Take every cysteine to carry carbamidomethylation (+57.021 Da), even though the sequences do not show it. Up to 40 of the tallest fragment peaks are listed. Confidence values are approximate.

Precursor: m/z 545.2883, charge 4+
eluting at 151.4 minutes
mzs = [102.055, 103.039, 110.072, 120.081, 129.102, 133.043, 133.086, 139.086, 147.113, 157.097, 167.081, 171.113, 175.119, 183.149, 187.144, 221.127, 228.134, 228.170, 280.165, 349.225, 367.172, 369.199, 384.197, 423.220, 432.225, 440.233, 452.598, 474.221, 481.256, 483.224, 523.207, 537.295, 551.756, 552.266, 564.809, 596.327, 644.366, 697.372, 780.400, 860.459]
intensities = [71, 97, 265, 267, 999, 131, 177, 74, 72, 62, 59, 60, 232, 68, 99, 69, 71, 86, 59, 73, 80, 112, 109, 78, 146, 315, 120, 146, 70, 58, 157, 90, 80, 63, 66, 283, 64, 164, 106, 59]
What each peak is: 102.06 [Imm-E], 110.07 [Imm-H], 120.08 [Imm-F], 175.12 [y1], 228.13 [int GVA], 228.17 [b2], 369.20 [y3], 432.23 [y9-H3PO4(2+)], 440.23 [y4], 481.26 [int PVHF], 537.30 [y11-H3PO4(2+)], 596.33 [y6], 697.37 [y7]
Peptide: VKAPVHFVEPLS(ph)PTGVAGHR
Confidence: 0.90
Formula: C96H153N28O28P
Calculated monoisotopic mass: 2177.1147 Da
Intensity explained: 40%
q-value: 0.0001
Protein: Calmodulin-regulated spectrin-associated protein 1 (CAMSAP1, Q5T5Y3)
Location: 1069-1088
Species: Homo sapiens
Measured neutral mass: 2177.124 Da

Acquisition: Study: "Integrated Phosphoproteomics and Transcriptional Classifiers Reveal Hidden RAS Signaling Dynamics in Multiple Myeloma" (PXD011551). Biological source: Homo sapiens. The enzyme used for digestion was trypsin. Mass spectrometer Q Exactive Plus, fragmentation HCD.